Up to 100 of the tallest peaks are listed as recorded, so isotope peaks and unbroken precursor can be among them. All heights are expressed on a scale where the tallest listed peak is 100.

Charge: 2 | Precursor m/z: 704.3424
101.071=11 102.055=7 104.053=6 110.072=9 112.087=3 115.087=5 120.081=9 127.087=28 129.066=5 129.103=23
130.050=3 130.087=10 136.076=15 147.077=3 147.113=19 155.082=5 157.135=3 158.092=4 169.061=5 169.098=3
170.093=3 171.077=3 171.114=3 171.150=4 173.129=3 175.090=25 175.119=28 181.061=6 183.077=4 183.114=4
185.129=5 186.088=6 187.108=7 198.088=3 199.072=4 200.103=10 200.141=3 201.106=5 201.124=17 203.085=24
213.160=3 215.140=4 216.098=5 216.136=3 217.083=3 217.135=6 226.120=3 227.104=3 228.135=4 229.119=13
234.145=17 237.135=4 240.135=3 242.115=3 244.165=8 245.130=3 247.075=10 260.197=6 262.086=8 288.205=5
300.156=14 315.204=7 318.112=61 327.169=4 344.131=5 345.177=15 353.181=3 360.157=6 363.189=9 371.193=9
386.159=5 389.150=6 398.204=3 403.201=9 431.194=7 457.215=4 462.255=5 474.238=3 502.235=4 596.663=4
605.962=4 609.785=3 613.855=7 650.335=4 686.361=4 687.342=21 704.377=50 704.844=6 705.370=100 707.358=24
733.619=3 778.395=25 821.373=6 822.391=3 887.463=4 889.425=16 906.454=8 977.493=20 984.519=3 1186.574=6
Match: AMDLAQAGSTVESK
Conf.: very strong
Could also be: none
Molecular formula: C57H98N16O23S; Monoisotopic mass: 1406.6711 Da; Mass error: -0.6 ppm; Share of listed intensity explained: 40%; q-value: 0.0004; Protein: RRP12-like protein (RRP12, Q5JTH9); Protein's organism: Homo sapiens; Order taken from the database: A1-M2, S9-T10
Peak identities:
  147.113 y_1 +K
  234.145 y_2 +S
  363.189 y_3 +E
  462.255 y_4 +V
  650.335 y_6 +ST
  707.358 y_7 +G
  778.395 y_8 +A
  906.454 y_9 +Q
  977.493 y_10 +A
  203.085 b_2 +AM
  318.112 b_3 +D
  431.194 b_4 +L
  502.235 b_5 +A
  129.103 y_1-H2O
  130.087 y_1-NH3
  216.136 y_2-H2O
  345.177 y_3-H2O
  889.425 y_9-NH3
  175.090 a_2
  403.201 a_4
  474.238 a_5
  198.088 AGS-H2O internal
  216.098 AGS internal
  300.156 DLA internal
  360.157 MDL internal
  101.071 Imm-Q
  102.055 Imm-E
  104.053 Imm-M

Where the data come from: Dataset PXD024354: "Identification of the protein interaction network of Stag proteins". The sample is from Homo sapiens. Digestion: trypsin. Run on Q Exactive. Charge deconvolution was applied to those fragments whose charge was readable.